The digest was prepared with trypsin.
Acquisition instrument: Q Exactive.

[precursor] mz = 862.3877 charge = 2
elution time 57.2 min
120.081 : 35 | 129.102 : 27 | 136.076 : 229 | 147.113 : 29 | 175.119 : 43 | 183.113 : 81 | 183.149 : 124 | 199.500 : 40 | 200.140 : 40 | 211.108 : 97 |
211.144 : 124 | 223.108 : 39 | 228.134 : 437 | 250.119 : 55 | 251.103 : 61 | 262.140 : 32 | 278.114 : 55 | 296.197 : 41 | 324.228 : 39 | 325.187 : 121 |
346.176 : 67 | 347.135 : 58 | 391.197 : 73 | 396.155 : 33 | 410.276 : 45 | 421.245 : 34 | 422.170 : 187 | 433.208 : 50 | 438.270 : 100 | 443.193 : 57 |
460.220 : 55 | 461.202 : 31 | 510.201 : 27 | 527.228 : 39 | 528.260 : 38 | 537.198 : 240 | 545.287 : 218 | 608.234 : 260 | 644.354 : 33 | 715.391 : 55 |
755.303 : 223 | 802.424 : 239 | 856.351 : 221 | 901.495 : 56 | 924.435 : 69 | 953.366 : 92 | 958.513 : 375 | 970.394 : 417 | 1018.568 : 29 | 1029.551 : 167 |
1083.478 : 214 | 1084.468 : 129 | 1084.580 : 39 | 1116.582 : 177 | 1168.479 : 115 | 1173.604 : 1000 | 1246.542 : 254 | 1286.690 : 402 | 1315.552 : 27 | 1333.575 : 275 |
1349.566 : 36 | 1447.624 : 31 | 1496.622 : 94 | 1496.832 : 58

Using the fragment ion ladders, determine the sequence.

Converting the precursor at m/z 862.3877 (2+) to neutral mass gives 1722.761 Da.

y ladder, read from the C-terminal end, beginning with water plus a proton (19.018):
y1 147.113: +128.095 = K
y2 262.140: +115.027 = D
y3 422.170: +160.030 = C(+57.02)
y4 537.198: +115.028 = D
y5 608.234: +71.036 = A
y6 755.303: +147.069 = F
y7 856.351: +101.048 = T
y8 970.394: +114.043 = N
y9 1083.478: +113.084 = L/I
y10 1246.542: +163.064 = Y
y11 1333.575: +87.033 = S
Subtracting the last y ion from MH+: 390.19 = a gap of unknown composition

From a start of one proton (1.007), the b ions read from the N-terminal end:
b2 228.134: +227.127 = a gap consistent with A + R, or L/I + N, or Q + V
b3 391.197: +163.063 = Y

These singly charged ions give only part of the sequence: (227.127 Da)YSYLNTFADC[+57.0215]DK. Any L could be I.

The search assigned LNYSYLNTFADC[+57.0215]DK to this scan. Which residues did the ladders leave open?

LN weighs 227.127, for the gap of 227.127.
Its calculated mass is 1722.756 Da, and the precursor gives 1722.761.

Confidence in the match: very strong
Interpreted peaks: 120.08 imm F | 129.10 y1-H2O | 136.08 imm Y | 147.11 y1 | 200.14 a2 | 211.11 b2-NH3 | 223.11 internal YS-CO | 228.13 b2 | 250.12 internal NY-CO | 251.10 internal YS | 262.14 y2 | 278.11 internal NY | 391.20 b3 | 422.17 y3 | 460.22 b4-H2O | 461.20 b4-NH3 | 537.20 y4 | 608.23 y5 | 755.30 y6 | 856.35 y7 | 953.37 y8-NH3 | 970.39 y8 | 1083.48 y9 | 1246.54 y10 | 1315.55 y11-H2O | 1333.58 y11
Apparently also in the isolation window: INPLIGSAGVSAVPMAAR, 2+, precursor 862.48. Ions: 175.12 y1 | 325.19 b3 | 438.27 b4 | 545.29 y5 | 644.35 y6 | 715.39 y7 | 802.42 y8 | 901.50 y9 | 958.51 y10 | 1029.55 y11 | 1116.58 y12 | 1173.60 y13 | 1286.69 y14 | 1496.83 y16